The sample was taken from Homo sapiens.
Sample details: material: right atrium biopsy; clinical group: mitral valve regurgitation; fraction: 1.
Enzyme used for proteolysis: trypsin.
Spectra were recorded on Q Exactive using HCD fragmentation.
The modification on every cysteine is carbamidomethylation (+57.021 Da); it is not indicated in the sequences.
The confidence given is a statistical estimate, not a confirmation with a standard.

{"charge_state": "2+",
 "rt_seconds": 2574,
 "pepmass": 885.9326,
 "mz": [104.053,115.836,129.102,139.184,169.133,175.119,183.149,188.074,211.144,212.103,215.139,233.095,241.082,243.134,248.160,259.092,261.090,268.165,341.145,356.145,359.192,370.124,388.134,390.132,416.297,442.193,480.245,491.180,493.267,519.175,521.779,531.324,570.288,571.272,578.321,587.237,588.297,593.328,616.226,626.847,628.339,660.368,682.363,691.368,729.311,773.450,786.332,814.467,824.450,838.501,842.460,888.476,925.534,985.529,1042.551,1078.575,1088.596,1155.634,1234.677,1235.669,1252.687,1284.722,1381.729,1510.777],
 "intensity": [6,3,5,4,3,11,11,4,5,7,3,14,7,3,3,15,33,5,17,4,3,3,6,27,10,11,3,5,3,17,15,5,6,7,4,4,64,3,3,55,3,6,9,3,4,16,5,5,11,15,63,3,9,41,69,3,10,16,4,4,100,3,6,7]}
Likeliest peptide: MEEEPLGPDLEDLKR
Certainty: 99%
Next best: none close
Formula: C75H123N19O28S
Calculated monoisotopic mass: 1769.8506 Da
Precursor error: +0.0 ppm
Matched intensity: 69%
Bond coverage: 12 of 14
Protein match: Dystrophin (DMD, P11532)
Taxon: Homo sapiens
What each peak is: 104.053 (M immonium); 175.119 (y1); 183.149 (internal PL-CO); 211.144 (internal PL); 215.139 (internal LE-CO); 233.095 (a2); 241.082 (internal EE-H2O); 243.134 (internal LE); 259.092 (internal EE); 261.090 (b2); 268.165 (internal PLG); 356.145 (internal EEP); 370.124 (internal EEE-H2O); 388.134 (internal EEE); 390.132 (b3); 416.297 (y3); 480.245 (internal PLGPD); 491.180 (a4); 493.267 (y8^2+); 519.175 (b4); 521.779 (y9^2+); 531.324 (y4); 578.321 (y10^2+); 593.328 (internal PLGPDL); 616.226 (b5); 626.847 (y11^2+); 660.368 (y5); 682.363 (y12-H2O^2+); 691.368 (y12^2+); 729.311 (b6); 773.450 (y6); 786.332 (b7); 888.476 (y7); 985.529 (y8); 1042.551 (y9); 1155.634 (y10); 1234.677 (y11-H2O); 1235.669 (y11-NH3); 1252.687 (y11); 1381.729 (y12); 1510.777 (y13)